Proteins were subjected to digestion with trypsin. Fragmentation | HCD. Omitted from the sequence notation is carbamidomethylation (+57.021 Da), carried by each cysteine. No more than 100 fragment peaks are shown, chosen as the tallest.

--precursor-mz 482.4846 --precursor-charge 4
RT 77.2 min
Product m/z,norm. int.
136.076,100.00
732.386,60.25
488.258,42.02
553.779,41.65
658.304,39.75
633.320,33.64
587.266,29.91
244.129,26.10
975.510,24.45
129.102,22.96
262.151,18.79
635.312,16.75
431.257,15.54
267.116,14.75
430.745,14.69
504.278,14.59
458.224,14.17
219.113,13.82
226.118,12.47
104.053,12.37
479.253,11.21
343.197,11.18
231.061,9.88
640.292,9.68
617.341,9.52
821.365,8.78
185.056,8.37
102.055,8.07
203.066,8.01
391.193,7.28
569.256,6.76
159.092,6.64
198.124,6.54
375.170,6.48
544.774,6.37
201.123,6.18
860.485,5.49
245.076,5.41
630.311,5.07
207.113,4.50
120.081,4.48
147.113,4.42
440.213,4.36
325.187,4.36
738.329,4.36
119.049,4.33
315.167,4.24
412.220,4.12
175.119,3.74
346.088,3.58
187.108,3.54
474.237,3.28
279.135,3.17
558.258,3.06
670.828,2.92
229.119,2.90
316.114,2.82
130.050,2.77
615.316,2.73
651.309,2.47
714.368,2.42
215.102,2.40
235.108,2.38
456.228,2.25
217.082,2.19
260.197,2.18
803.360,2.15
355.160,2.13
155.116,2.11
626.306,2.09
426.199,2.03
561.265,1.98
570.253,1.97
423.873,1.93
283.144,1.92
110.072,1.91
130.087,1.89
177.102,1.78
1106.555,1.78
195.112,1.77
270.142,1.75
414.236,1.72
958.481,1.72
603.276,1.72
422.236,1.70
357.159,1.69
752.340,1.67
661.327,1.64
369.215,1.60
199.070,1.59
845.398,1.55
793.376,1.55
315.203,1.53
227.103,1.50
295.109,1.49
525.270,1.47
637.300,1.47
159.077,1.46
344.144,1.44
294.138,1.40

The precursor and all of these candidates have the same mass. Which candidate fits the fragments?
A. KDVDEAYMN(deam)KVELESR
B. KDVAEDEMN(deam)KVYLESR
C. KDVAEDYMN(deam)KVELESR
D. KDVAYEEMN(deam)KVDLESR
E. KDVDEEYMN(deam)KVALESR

A; KDVDEAYMN(deam)KVELESR. Series b and y, matched ions: 22 for A, 10 for B, 19 for C, 7 for D and 10 for E.

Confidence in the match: 99%
Peak labels: immonium Y = 136.076, y6 = 732.386, y8 2+ = 488.258, y9 2+ = 553.779, b6 = 658.304, y5 = 633.320, b5 = 587.266, b2 = 244.129, y8 = 975.510, y2 = 262.151, y10 2+ = 635.312, internal-YM-CO = 267.116, y7 2+ = 430.745, y4 = 504.278, b4 = 458.224, b2-H2O = 226.118, immonium M = 104.053, y8-H2O 2+ = 479.253, b3 = 343.197, b6-H2O = 640.292, b7 = 821.365, immonium E = 102.055, y3 = 391.193, b5-H2O = 569.256, internal-MN(deam)K = 375.170, y9-H2O 2+ = 544.774, internal-VE-CO = 201.123, y7 = 860.485, internal-DE = 245.076, a6 = 630.311, internal-AY-CO = 207.113, b4-H2O = 440.213, b3-H2O = 325.187, y1 = 175.119, internal-DV-CO = 187.108, internal-MN(deam)KV = 474.237, y11 2+ = 670.828, internal-VE = 229.119, internal-DEA = 316.114, internal-DV = 215.102, internal-AY = 235.108, internal-ES = 217.082, b7-H2O = 803.360, y10-H2O 2+ = 626.306, y10 3+ = 423.873, y9 = 1106.555, y8-NH3 = 958.481, y7-NH3 2+ = 422.236, internal-ES-H2O = 199.070, a7 = 793.376, a3 = 315.203, b2-NH3 = 227.103, internal-YM = 295.109, internal-VDE = 344.144, b5 2+ = 294.138